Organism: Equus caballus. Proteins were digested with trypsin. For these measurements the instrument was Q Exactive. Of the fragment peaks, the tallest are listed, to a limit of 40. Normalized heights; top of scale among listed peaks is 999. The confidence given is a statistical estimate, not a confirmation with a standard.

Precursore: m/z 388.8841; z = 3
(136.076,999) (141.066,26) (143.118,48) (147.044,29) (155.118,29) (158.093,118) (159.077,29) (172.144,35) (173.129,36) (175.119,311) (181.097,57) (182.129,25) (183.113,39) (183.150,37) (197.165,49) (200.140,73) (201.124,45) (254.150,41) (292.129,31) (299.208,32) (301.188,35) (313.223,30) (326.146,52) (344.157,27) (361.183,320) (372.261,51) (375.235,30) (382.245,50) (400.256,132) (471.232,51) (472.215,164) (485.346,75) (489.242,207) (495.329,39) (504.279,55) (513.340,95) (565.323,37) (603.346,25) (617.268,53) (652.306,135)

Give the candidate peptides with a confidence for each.
KATVIYQGER
Confidence: 99%
Alternatives: none in contention

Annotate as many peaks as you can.
175.12  y1
361.18  y3
181.10  y3++
489.24  y4
652.31  y5
200.14  b2
301.19  b3
400.26  b4
513.34  b5
158.09  y1-NH3
344.16  y3-NH3
471.23  y4-H2O
472.22  y4-NH3
182.13  b2-H2O
183.11  b2-NH3
382.25  b4-H2O
495.33  b5-H2O
172.14  a2
372.26  a4
485.35  a5
173.13  int. TV-CO
201.12  int. TV
292.13  int. YQ
504.28  int. VIYQ
136.08  Imm-Y

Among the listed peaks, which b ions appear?
b2, b3, b4 and b5.